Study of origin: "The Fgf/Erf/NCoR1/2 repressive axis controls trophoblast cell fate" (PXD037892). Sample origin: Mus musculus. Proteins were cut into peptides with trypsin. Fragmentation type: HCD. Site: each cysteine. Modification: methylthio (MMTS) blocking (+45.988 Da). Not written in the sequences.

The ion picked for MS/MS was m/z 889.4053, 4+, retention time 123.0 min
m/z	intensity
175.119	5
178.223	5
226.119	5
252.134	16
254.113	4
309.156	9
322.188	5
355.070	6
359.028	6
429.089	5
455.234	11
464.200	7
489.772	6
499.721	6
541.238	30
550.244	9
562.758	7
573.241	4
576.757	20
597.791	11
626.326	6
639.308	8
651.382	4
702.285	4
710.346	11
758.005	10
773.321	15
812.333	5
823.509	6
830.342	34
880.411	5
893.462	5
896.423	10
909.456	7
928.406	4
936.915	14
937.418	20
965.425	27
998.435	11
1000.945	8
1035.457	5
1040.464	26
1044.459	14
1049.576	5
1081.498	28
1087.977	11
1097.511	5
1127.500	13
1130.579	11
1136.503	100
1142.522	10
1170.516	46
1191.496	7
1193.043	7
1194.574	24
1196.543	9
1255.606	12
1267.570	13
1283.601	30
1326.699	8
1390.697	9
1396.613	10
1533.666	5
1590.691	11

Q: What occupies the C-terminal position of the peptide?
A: Arginine, i.e. R.

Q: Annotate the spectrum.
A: 175.119 = y1 +R; 322.188 = y2 +F; 226.119 = y3++ +E; 639.308 = y5 +TS; 710.346 = y6 +A; 896.423 = y7 +W; 1081.498 = y9 +GQ; 1196.543 = y10 +D; 1267.570 = y11 +A; 1396.613 = y12 +E; 1533.666 = y13 +H; 1590.691 = y14 +G; 936.915 = y17++ +PGQ; 965.425 = y18++ +G; 1000.945 = y19++ +A; 1044.459 = y20++ +S; 1087.977 = y21++ +S; 1136.503 = y22++ +P; 758.005 = y22+++; 1193.043 = y23++ +L; 573.241 = b4; 702.285 = b5 +E; 773.321 = b6 +A; 830.342 = b7 +G; 464.200 = b8++ +P; 998.435 = b9 +A; 499.721 = b9++; 550.244 = b10++ +T; 1170.516 = b11 +A; 1283.601 = b12 +L; 1035.457 = b31+++; 1127.500 = b33+++ +EF; 928.406 = y17-NH3++; 812.333 = b7-H2O; 541.238 = b10-H2O++; 576.757 = b11-H2O++; 1142.522 = a11; 1255.606 = a12; 937.418 = y17++ iso1

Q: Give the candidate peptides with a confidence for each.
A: DRWDEAGPATALPSSAGPGQGHEADGQWATSEFR (confidence 0.99)

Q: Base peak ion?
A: Assignment for m/z 1136.503: y22++, i.e. the last 22 residues (PSSAGPGQGHEADGQWATSEFR), charge 2+.

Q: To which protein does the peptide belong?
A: Death-inducer obliterator 1 (Dido1, Q8C9B9), residues 2050 to 2083.

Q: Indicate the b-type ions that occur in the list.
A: b4, b5, b6, b7, b8, b9, b10, b11, b12, b31 and b33.